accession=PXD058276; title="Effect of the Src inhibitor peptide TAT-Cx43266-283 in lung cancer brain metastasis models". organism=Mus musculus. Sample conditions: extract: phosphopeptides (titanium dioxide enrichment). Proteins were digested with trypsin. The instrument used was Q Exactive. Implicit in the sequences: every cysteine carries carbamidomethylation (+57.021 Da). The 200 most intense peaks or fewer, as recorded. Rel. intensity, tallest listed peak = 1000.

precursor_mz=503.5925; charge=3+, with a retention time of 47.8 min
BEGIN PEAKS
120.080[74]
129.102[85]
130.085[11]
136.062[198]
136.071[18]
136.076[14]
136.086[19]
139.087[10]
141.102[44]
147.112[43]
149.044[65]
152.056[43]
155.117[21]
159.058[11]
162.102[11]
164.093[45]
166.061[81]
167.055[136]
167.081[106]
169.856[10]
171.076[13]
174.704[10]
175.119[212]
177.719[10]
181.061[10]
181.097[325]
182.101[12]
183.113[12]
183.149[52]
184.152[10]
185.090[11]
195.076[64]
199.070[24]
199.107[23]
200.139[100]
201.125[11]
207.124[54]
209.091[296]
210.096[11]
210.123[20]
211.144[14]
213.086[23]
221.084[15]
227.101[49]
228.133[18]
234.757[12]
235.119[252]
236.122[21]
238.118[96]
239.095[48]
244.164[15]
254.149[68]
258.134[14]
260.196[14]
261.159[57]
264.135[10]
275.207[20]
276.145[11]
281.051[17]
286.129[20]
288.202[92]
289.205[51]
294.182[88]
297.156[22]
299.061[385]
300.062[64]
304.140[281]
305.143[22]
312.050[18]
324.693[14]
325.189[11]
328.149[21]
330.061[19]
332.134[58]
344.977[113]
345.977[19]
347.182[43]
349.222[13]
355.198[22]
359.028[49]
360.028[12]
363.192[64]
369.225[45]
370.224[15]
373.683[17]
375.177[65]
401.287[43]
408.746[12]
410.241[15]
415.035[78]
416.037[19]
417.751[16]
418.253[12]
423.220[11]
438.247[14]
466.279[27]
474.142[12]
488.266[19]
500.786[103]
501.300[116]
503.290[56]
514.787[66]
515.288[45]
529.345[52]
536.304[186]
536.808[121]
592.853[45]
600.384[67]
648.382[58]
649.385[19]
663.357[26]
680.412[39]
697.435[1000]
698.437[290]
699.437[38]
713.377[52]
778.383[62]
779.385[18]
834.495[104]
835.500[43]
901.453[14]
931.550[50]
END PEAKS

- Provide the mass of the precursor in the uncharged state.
  1507.756 Da, the result of (m/z minus 1.00728) times 3.

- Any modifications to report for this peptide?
  Yes, as follows: phosphorylation on S5.

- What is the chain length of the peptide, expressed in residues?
  Number of residues: 13.

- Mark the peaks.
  [(697.435, "y_6"), (209.091, "b_2-H2O"), (698.437, "y_6 M+1"), (175.119, "y_1"), (536.304, "y_10-H3PO4²⁺"), (536.808, "y_10-H3PO4²⁺ M+1"), (834.495, "y_7"), (500.786, "y_9-H3PO4²⁺"), (288.202, "y_2"), (600.384, "y_5"), (529.345, "y_4"), (931.550, "y_8"), (227.101, "b_2"), (592.853, "y_11-H3PO4²⁺"), (401.287, "y_3"), (835.500, "y_7 M+1"), (680.412, "y_6-NH3"), (699.437, "y_6 M+2"), (466.279, "y_8²⁺"), (199.107, "a_2"), (297.156, "int. PAQ"), (417.751, "y_7²⁺"), (410.241, "int. PAQL"), (349.222, "y_6²⁺"), (418.253, "y_7²⁺ M+1"), (210.096, "b_2-H2O M+1")]

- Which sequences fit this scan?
  EPLAS(+79.97)PHPAQLLR - 99%

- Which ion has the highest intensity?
  The ion at m/z 697.435 is y_6, corresponding to the last 6 residues (PAQLLR), charge 1+.